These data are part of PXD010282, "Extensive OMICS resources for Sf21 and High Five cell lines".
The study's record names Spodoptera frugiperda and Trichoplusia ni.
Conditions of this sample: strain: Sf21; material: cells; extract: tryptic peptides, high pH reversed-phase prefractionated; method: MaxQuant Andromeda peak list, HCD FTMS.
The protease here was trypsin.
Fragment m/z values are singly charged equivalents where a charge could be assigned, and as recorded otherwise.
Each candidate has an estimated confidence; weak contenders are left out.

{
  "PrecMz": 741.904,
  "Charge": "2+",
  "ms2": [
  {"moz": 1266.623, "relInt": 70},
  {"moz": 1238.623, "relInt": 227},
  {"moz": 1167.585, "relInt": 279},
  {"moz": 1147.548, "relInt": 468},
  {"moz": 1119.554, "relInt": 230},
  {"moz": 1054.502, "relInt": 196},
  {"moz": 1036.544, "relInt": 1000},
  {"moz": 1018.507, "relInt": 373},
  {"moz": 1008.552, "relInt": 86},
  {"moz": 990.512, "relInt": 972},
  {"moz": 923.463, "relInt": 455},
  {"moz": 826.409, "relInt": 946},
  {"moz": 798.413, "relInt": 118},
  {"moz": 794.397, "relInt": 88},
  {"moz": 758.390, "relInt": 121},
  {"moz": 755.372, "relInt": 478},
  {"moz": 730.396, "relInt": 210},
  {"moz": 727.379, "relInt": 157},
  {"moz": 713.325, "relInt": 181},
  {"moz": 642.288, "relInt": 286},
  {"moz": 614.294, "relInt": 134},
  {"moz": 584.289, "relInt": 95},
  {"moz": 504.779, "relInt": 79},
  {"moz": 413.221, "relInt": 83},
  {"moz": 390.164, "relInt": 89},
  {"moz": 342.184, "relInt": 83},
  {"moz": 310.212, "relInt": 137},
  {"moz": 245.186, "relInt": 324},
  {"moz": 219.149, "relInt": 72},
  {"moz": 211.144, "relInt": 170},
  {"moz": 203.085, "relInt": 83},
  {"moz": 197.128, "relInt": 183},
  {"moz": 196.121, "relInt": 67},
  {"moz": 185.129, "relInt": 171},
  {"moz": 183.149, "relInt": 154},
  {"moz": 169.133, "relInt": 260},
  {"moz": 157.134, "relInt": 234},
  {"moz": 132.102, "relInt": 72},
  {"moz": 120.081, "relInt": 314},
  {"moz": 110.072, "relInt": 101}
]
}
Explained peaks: 110.07 immonium H | 120.08 immonium F | 132.10 y1 | 157.13 int(LA-CO) | 183.15 int(PL-CO) | 185.13 int(LA) | 203.09 int(MA) | 211.14 int(PL) | 245.19 y2 | 342.18 int(PLM) | 413.22 int(APLM) | 614.29 a5 | 642.29 b5 | 727.38 a6 | 755.37 b6 | 798.41 a7 | 826.41 b7 | 923.46 b8 | 1008.55 a9 | 1036.54 b9 | 1167.59 b10 | 1238.62 b11
Proposed peptide: IEFDHLAPLMALL - secure
Calculated mass: 1481.7952 Da | Intensity explained: 60% | Bonds covered: 8 of 12 | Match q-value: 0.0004 | Measured neutral mass: 1481.793 Da | Order taken from the database: I1-H5